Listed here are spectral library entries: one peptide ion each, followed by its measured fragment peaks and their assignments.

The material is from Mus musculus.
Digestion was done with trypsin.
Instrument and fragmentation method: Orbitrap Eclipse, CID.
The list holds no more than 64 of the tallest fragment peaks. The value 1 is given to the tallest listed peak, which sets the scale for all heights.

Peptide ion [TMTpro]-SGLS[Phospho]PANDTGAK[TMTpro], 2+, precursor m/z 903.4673
1077.585=1.00 (y(8))
631.373=0.81 (b(4)-H3PO4)
845.473=0.58
680.426=0.54 (y(4))
1028.532=0.35 (b(8)-H3PO4)
1126.509=0.22 (b(8))
863.484=0.21
451.319=0.18 (y(1))
1547.813=0.18
1552.832=0.16
1546.814=0.14
1257.638=0.14 (b(11)-H3PO4)
885.453=0.13
795.452=0.12 (y(5))
579.377=0.11 (y(3))
1550.823=0.11
562.352=0.10 (b(3))
1146.606=0.09 (y(9)-H3PO4)
799.463=0.08 (b(6)-H3PO4)
1059.574=0.08 (y(8)-H2O)
392.246=0.08 (b(1))
1316.712=0.08 (y(11)-H3PO4)
1355.617=0.08 (b(11))
836.468=0.08
1549.824=0.07
1129.580=0.07 (b(9)-H3PO4)
1011.487=0.07 (b(7))
1478.790=0.06
909.494=0.06 (y(6))
913.505=0.06 (b(7)-H3PO4)
980.532=0.05 (y(7))
522.357=0.05 (y(2))
894.457=0.05 (precursor-H2O^2+)
449.267=0.05 (b(2))
1060.558=0.05 (y(8)-NH3)
1244.582=0.04 (y(9))
1403.740=0.04
1414.686=0.04 (y(11))
871.075=0.04
870.758=0.04
649.384=0.03
1645.788=0.03
1259.689=0.03 (y(10)-H3PO4)
805.435=0.03
1650.805=0.03
878.931=0.03
728.425=0.03 (b(5)-H3PO4)
777.442=0.03 (y(5)-H2O)
1529.795=0.03
534.356=0.03 (a(3))
883.834=0.03
1186.598=0.03 (b(10)-H3PO4)
864.767=0.03
1535.813=0.03
613.361=0.03
1226.575=0.03 (y(9)-H2O)
1644.792=0.03
1648.801=0.03
729.350=0.03 (b(4))
1534.812=0.03
865.060=0.02
1209.548=0.02 (b(9)-H2O)
1475.774=0.02
739.899=0.02
P(correct): 0.99

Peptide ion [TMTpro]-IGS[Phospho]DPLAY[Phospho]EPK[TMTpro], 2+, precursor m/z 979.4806
1201.617=1.00 (y(7))
881.504=0.75
947.120=0.66
659.368=0.66 (b(4)-H3PO4)
946.785=0.56
548.373=0.38 (y(2))
757.345=0.28 (b(4))
878.408=0.24
1312.613=0.21 (b(9)-H3PO4)
940.773=0.20
1221.575=0.20
1410.589=0.19 (b(9))
451.319=0.16 (y(1))
941.108=0.15
1442.689=0.13 (y(10)-H3PO4)
881.413=0.12
961.492=0.12
1183.589=0.11
433.273=0.11
1525.637=0.10
877.906=0.10
418.298=0.09 (b(1))
1103.641=0.09
961.386=0.09
950.676=0.09
946.457=0.09
890.508=0.09
920.444=0.08 (y(4))
958.429=0.08
940.449=0.08
954.950=0.08
939.496=0.07
947.442=0.07
1316.644=0.07 (y(8))
991.479=0.07 (y(5))
869.502=0.07 (b(6)-H3PO4)
1281.544=0.06 (b(8))
555.372=0.06
863.402=0.06
554.871=0.06
1211.664=0.06
756.493=0.06
544.341=0.05 (b(3)-H3PO4)
921.478=0.05
955.426=0.05
1256.083=0.05
870.582=0.05
1699.844=0.05
906.379=0.05
960.225=0.05
677.415=0.05 (y(3))
908.510=0.05
955.200=0.05
958.158=0.05
946.917=0.05
952.706=0.04
960.323=0.04
949.476=0.04 (b(6)-H2O)
940.644=0.04
916.964=0.04
720.285=0.04
946.358=0.04
747.923=0.04
1224.939=0.04
P(correct): 0.99

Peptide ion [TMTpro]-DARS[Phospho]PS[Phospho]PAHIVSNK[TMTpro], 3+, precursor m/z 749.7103
684.392=1.00
690.396=0.27
668.388=0.09 (y(10)-H3PO4^2+)
678.388=0.09
652.394=0.09 (y(3))
723.055=0.08
864.547=0.07 (y(5))
420.241=0.06 (b(1))
585.352=0.06 (y(8)^2+)
865.456=0.06 (y(13)-H3PO4^2+)
692.292=0.06 (b(9)^2+)
684.057=0.06
914.447=0.06 (y(13)^2+)
995.009=0.05
702.053=0.05
451.319=0.04 (y(1))
699.846=0.04 (b(10)-H3PO4^2+)
643.304=0.04 (b(9)-H3PO4^2+)
1169.695=0.04 (y(8))
980.450=0.04 (b(6)-H3PO4)
700.403=0.04
490.729=0.04 (b(6)-H3PO4^2+)
635.404=0.04
659.865=0.04
707.721=0.03
565.363=0.03 (y(2))
1001.606=0.03 (y(6))
963.495=0.03
798.369=0.03 (b(11)^2+)
700.866=0.03
725.122=0.03
725.373=0.02
946.017=0.02
900.485=0.02
1043.996=0.02
816.467=0.02
994.513=0.02
733.453=0.02 (y(4)-H2O)
441.740=0.02
740.861=0.02
634.384=0.02 (y(3)-H2O)
685.848=0.02
846.536=0.02 (y(5)-H2O)
705.374=0.02
603.320=0.02
948.026=0.02
882.475=0.02
751.462=0.02 (y(4))
450.746=0.02
650.858=0.02
697.042=0.02
737.709=0.02
696.051=0.02
388.287=0.02
988.016=0.02
652.310=0.02
633.858=0.02
705.050=0.02
651.395=0.02
939.522=0.02
675.061=0.02
724.880=0.02
700.812=0.02
730.337=0.01
P(correct): 0.99